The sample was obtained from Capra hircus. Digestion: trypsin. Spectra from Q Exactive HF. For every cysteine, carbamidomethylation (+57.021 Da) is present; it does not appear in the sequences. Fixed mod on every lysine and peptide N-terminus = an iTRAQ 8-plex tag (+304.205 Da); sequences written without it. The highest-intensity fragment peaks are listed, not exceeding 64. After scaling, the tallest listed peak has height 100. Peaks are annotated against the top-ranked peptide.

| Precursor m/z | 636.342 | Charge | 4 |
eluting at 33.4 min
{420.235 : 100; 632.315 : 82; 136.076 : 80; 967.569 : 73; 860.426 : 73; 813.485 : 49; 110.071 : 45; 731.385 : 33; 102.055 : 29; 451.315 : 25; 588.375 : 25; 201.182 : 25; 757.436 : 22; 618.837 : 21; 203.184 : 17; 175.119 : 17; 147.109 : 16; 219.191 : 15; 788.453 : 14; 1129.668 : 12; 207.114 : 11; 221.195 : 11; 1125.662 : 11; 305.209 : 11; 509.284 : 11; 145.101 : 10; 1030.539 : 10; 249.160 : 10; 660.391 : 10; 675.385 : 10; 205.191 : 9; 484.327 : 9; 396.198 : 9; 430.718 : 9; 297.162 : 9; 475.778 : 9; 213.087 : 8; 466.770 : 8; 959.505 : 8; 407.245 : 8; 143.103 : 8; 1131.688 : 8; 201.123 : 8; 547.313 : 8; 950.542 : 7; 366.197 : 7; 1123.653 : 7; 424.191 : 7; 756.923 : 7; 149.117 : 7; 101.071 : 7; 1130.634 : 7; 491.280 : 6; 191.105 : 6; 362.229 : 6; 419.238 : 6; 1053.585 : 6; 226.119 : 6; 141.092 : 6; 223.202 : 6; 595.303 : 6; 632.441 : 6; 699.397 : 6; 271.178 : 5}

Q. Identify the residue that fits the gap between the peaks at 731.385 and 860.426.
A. Here the gap is 129.041, a match for glutamate (E) with its residue mass of 129.043.

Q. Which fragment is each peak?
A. 420.235 b1, 632.315 b3, 136.076 Y immonium, 860.426 b5, 813.485 y4, 110.071 H immonium, 731.385 b4, 102.055 E immonium, 451.315 y1, 588.375 y2, 618.837 y8^2+, 305.209 tag ion, 1030.539 b7, 675.385 y9^2+, 475.778 y5^2+, 213.087 int. PD, 959.505 b6, 407.245 y4^2+, 950.542 y5, 424.191 int. GTQH, 756.923 y10^2+, 101.071 Q immonium, 226.119 int. PQ, 699.397 y3-NH3

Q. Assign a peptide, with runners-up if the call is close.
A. DPDVEVAYIGTQHPQHK
Confidence: 99%
Competing matches: -

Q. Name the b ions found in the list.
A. b1, b3, b4, b5, b6 and b7.

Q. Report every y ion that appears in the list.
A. y1, y2, y4, y5, y8, y9 and y10.

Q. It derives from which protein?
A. Trans-1,2-dihydrobenzene-1,2-diol dehydrogenase (A0A8C2R8Z4), residues 64 to 80; number of other genes with the same peptide: 2.